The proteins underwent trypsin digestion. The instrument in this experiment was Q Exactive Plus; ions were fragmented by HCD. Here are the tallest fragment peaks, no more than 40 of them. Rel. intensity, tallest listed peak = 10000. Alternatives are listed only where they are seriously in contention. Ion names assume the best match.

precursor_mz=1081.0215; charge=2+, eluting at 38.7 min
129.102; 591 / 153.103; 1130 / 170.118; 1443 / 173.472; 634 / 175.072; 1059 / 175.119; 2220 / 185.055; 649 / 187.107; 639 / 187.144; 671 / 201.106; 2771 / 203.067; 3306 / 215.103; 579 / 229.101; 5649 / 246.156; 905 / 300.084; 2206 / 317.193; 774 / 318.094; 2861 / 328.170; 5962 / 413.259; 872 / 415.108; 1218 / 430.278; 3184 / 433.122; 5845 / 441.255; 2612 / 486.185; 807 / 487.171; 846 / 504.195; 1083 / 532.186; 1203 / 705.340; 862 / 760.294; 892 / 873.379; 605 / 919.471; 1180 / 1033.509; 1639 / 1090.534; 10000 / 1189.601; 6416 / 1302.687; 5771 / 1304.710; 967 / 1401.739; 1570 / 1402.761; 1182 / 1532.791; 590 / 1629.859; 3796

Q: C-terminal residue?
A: R (arginine).

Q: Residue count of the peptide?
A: 19 amino acid residues.

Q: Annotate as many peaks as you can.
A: 175.119 (y1), 246.156 (y2), 317.193 (y3), 430.278 (y4), 705.340 (y6), 919.471 (y7), 1033.509 (y8), 1090.534 (y9), 1189.601 (y10), 1302.687 (y11), 1401.739 (y12), 1532.791 (y13), 1629.859 (y14), 203.067 (b2), 318.094 (b3), 433.122 (b4), 532.186 (b5), 760.294 (b7), 413.259 (y4-NH3), 185.055 (b2-H2O), 300.084 (b3-H2O), 415.108 (b4-H2O), 175.072 (a2), 504.195 (a5), 187.107 (int. DV-CO), 201.106 (int. PM-CO), 215.103 (int. DV), 229.101 (int. PM), 328.170 (int. VPM), 441.255 (int. PMVL)

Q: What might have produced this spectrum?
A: DSDDVPMVLVGNK[hydroxyisobutyryl]C[Carbamidomethyl]DLAAR (confidence 0.90)

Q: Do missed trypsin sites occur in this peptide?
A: Zero.

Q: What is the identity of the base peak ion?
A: The ion y9 gives the peak at m/z 1090.534; it corresponds to the last 9 residues (GNKCDLAAR), charge 1+.

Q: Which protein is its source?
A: GTPase HRas (Hras, Q61411), residues 105 to 123 (not unique: other genes encoding it, 1).

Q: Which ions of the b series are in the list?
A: b2, b3, b4, b5 and b7.